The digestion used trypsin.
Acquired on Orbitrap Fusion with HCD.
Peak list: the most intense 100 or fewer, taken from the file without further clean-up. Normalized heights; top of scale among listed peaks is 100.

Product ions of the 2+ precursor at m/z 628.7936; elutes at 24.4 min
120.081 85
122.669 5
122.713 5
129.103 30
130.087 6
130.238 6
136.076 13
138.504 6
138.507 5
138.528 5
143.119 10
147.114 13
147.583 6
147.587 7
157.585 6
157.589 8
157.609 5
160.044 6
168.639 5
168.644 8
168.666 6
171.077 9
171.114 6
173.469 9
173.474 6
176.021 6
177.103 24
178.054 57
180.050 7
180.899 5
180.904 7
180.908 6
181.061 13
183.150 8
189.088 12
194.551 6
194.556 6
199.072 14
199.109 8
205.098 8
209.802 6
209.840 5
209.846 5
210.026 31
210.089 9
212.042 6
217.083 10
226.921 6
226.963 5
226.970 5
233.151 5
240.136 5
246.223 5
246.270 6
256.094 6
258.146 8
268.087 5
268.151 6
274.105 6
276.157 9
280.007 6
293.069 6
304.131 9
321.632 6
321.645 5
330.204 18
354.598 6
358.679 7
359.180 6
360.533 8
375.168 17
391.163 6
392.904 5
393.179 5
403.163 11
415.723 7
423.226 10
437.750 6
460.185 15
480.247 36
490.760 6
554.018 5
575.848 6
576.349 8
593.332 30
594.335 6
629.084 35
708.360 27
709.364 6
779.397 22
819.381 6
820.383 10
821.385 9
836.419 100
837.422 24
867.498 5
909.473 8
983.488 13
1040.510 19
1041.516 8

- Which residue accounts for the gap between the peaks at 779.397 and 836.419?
  Gap of 57.022 observed, consistent with residue mass 57.021 for glycine (G).

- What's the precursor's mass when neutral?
  Subtract 1.00728 from the m/z and multiply the result by 2: 1255.573 Da.

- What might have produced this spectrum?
  ESGFGADIGFEK (confidence 0.99)

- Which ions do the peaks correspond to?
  {"147.114": "y1", "276.157": "y2", "423.226": "y3", "480.247": "y4", "593.332": "y5", "708.360": "y6", "779.397": "y7", "836.419": "y8", "983.488": "y9", "1040.510": "y10", "217.083": "b2", "274.105": "b3", "129.103": "y1-H2O", "130.087": "y1-NH3", "258.146": "y2-H2O", "199.072": "b2-H2O", "256.094": "b3-H2O", "403.163": "b4-H2O", "460.185": "b5-H2O", "189.088": "a2", "143.119": "int(IG-CO)", "171.114": "int(IG)", "177.103": "int(GF-CO)", "205.098": "int(GF)", "391.163": "int(FGAD)", "120.081": "imm F", "594.335": "y5 iso1", "709.364": "y6 iso1", "837.422": "y8 iso1", "1041.516": "y10 iso1"}